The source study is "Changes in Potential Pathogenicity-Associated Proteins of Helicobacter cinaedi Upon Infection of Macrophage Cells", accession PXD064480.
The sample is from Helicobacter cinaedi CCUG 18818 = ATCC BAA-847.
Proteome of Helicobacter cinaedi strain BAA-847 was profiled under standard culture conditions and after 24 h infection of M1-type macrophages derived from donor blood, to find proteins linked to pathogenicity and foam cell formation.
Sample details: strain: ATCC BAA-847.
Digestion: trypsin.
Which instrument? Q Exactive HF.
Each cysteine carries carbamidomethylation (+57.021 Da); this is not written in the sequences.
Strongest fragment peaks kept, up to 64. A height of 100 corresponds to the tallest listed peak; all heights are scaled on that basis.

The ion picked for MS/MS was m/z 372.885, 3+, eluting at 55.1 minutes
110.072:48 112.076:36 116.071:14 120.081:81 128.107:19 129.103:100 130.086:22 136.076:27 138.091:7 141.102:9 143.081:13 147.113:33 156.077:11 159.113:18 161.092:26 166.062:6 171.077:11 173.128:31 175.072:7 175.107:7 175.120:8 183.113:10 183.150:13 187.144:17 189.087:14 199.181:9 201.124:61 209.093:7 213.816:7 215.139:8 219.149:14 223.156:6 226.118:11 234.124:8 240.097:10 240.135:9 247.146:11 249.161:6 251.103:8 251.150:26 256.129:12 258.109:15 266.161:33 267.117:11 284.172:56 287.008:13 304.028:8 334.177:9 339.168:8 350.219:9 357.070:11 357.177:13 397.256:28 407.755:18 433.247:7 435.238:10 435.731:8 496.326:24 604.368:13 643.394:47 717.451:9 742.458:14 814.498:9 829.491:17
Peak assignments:
- 129.103: y1-H2O
- 120.081: F immonium
- 201.124: b2
- 284.172: y2
- 110.072: H immonium
- 643.394: y5
- 147.113: y1
- 266.161: y2-H2O
- 173.128: a2
- 397.256: y3
- 251.150: internal-IH
- 161.092: internal-TS-CO
- 496.326: y4
- 130.086: y1-NH3
- 829.491: y7
- 189.087: internal-TS
- 219.149: internal-VF-CO
- 742.458: y6
- 357.177: b4-H2O
- 171.077: internal-TS-H2O
- 247.146: internal-VF
- 183.113: b2-H2O
- 350.219: internal-VIH
- 334.177: internal-SVF
- 175.072: internal-SS
- 433.247: internal-SVFV
- 223.156: internal-IH-CO
Ranked matches:
#1 VTSSVFVIHK (very strong)
Modified residues: none; Source protein: Ribosomal RNA small subunit methyltransferase A (ksgA, A0AAI8MPT7); Species: Helicobacter cinaedi; Order not shown by the fragments: V1-T2